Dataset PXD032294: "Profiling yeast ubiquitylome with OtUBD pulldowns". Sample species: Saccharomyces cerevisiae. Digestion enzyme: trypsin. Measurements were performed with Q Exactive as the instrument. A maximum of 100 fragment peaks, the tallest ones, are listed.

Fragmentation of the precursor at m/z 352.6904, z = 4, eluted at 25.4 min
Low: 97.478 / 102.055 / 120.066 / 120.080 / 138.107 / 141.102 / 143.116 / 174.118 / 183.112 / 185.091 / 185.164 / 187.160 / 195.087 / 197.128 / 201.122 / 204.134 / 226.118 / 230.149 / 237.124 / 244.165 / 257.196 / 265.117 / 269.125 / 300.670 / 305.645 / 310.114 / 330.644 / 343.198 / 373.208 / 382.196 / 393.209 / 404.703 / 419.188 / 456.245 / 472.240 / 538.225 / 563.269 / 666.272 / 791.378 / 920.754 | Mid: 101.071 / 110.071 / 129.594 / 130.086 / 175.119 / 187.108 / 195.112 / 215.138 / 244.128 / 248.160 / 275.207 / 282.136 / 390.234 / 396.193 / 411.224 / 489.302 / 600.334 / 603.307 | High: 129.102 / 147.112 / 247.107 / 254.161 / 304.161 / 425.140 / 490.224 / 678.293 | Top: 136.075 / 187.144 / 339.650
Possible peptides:
1. RPHGDDLQVDKK [99%]
Formula: C59H98N20O20
Backbone bonds with an ion: 8 of 11
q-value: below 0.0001
Species: Saccharomyces cerevisiae
Observed mass: 1406.732 Da
Stretches of unproven order: R1-P2, H3-D5
Peak labels:
b6^2: 339.650
y1-H2O: 129.102
b2: 254.161
b6: 678.293
int HGDD: 425.140
y1: 147.112
y2: 275.207
y1-NH3: 130.086
Imm-Q: 101.071
y3: 390.234
y5-NH3: 600.334
b5^2: 282.136
Imm-H: 110.071
y4: 489.302
b3-H2O^2: 187.108
b7^2: 396.193
y2-NH3^2: 129.594
int HGD: 310.114
b7: 791.378
b3-H2O: 373.208
int DLQV: 456.245
b5: 563.269
y5-NH3^2: 300.670
y8-NH3^2: 472.240
b6-H2O^2: 330.644
y2-H2O: 257.196
y2^2: 138.107
int VDK: 343.198